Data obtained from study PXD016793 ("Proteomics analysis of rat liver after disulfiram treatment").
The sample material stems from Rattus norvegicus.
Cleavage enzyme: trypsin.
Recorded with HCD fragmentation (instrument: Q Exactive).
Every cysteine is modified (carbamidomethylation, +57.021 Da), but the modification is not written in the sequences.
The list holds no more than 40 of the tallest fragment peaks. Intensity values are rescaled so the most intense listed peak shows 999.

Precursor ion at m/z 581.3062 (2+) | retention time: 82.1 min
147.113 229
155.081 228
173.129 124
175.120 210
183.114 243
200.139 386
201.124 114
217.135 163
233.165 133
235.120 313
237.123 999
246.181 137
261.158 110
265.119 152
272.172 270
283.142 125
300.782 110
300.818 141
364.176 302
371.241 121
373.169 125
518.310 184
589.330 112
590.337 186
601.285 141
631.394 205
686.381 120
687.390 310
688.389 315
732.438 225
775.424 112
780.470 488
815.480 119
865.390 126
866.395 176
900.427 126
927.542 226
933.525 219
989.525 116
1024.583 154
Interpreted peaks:
175.120	y1
272.172	y2
371.241	y3
518.310	y4
631.394	y5
732.438	y6
155.081	b2
283.142	b3
815.480	y7-CH4SO
989.525	y8-H2O
Ranking:
1. GPQM(ox)TLFVPR: 99%
Modified residues: oxidation on M4
Chemical formula: C52H84N14O14S
Theoretical neutral mass: 1160.6012 Da
Precursor error: -2.9 ppm
Intensity explained: 21%
Bonds covered: 8 of 9
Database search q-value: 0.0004
Protein match: Beta-galactosidase (Glb1, A6I3N5)
Position in protein: 598-607
Taxon: Rattus norvegicus
Stretches of unproven order: G1-P2